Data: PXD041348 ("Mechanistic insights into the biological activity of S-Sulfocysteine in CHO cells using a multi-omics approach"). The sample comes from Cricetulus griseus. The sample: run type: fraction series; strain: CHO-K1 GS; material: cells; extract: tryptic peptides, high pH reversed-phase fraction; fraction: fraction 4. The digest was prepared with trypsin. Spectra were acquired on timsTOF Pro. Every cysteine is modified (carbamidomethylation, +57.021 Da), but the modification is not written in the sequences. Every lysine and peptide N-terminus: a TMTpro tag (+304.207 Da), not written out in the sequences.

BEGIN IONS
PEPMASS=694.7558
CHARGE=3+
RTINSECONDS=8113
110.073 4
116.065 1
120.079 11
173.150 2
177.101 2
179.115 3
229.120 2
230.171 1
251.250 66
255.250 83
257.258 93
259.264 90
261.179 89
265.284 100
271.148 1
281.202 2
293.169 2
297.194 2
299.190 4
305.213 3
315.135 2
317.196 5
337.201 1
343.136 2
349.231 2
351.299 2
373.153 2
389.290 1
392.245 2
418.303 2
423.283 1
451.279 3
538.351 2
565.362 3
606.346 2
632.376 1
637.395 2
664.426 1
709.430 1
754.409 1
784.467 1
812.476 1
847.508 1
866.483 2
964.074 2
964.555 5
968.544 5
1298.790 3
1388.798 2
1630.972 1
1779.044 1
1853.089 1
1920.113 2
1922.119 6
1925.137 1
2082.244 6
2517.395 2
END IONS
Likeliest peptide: FLVSDKFWK
Confidence: 0.90
Modifications: only the fixed ones; Calculated monoisotopic mass: 2081.2495 Da; Precursor error: -1.9 ppm; Intensity explained: 5%; Order not shown by the fragments: S4-D5, W8-K9
Annotation:
  120.079 immonium F
  2082.244 prec
  565.362 b2
  305.213 cleaved tag
  1298.790 b6
  866.483 b5
  637.395 y2
  1630.972 y8
  664.426 b3
  784.467 y3